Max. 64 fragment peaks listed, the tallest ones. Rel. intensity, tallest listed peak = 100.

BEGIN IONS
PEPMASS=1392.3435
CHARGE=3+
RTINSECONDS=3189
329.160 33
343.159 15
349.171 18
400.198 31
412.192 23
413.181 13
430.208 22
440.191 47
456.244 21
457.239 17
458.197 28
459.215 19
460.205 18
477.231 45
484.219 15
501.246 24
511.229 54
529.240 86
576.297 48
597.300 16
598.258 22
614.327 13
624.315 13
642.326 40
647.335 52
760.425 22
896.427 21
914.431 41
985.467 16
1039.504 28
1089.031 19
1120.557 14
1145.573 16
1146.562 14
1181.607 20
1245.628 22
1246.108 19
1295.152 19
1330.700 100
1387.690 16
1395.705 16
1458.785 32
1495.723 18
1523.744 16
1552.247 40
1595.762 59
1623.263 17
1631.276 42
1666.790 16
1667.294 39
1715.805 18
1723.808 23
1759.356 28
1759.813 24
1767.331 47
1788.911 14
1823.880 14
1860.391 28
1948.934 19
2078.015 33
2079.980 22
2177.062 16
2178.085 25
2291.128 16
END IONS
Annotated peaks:
349.171: y3 +DSK
477.231: y4 +Q
576.297: y5 +V
647.335: y6 +A
760.425: y7 +L
1120.557: y10 +C(+57.02)SL
1330.700: y12 +PL
1458.785: y13 +K
1788.911: y16 +GC(+57.02)I
1948.934: y17 +C(+57.02)
2078.015: y18 +E
1039.504: y18^2
2177.062: y19 +V
1089.031: y19^2
1145.573: y20^2 +L
1245.628: y22^2 +EA
1295.152: y23^2 +V
1523.744: y28^2
1552.247: y29^2 +G
1595.762: y30^2 +S
1631.276: y31^2 +A
1666.790: y32^2 +A
1723.808: y33^2 +N
1767.331: y34^2 +S
1823.880: y35^2 +I
458.197: b4
529.240: b5 +A
642.326: b6 +I
914.431: b9 +SNA
985.467: b10 +A
459.215: y4-H2O
460.205: y4-NH3
440.191: b4-H2O
511.229: b5-H2O
624.315: b6-H2O
896.427: b9-H2O
2079.980: b22-H2O
430.208: a4
501.246: a5
614.327: a6
329.160: internal-AAW
343.159: internal-VQD
400.198: internal-AAWA
1667.294: y32^2+i
Match: EAAWAISNAASGGSNAQVEALVEC(+57.02)GC(+57.02)IKPLC(+57.02)SLLAVQDSK
Confidence: 0.99
Molecular formula: C176H288N50O61S3
Calculated mass: 4174.0133 Da
Precursor error: -1.1 ppm
Cleavages seen: 24 of 39
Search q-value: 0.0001

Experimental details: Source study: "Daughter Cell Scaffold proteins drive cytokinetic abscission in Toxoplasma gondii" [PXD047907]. Taxon: Toxoplasma gondii GT1. The study characterises Daughter Cell Scaffold proteins (DCS1, DCS2, PP2A-B2/DCS3) needed for cytokinetic abscission in Toxoplasma gondii tachyzoites. HA-tagged auxin-degradable strains and the parental Tir1 strain were used in anti-HA co-immunoprecipitations, with input and bound fractions analysed by mass spectrometry to find interacting partners. The sample: material: tachyzoites. Digestion: trypsin. Mass spectrometer: Q Exactive.